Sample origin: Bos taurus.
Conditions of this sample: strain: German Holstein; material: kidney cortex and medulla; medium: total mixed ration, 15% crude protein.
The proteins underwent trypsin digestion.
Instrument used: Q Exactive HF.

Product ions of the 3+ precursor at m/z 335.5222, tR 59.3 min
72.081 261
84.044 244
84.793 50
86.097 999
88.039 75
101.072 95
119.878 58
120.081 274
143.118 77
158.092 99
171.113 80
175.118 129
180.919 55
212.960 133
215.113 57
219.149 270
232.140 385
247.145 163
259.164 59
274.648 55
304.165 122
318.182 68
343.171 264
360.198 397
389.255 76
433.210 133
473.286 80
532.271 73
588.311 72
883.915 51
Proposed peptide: VFGLDIQGR [confident]
PTMs: none | Theoretical neutral mass: 1003.5451 Da | Error: -0.3 ppm | Share of listed intensity explained: 89% | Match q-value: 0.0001 | Protein: Mitochondrial amidoxime reducing component 2 (MTARC2, Q1LZH1) | Order taken from the database: V1-F2
Fragment ions: immonium V (72.081); immonium Q-NH3 (84.044); immonium L/I (86.097); immonium D (88.039); immonium Q (101.072); immonium F (120.081); GL-CO internal (143.118); y1-NH3 (158.092); GL internal (171.113); y1 (175.118); y2-NH3 (215.113); a2 (219.149); y2 (232.140); b2 (247.145); b3 (304.165); FGL internal (318.182); y3-NH3 (343.171); y3 (360.198); FGLD internal (433.210); y4 (473.286); b5 (532.271); y5 (588.311)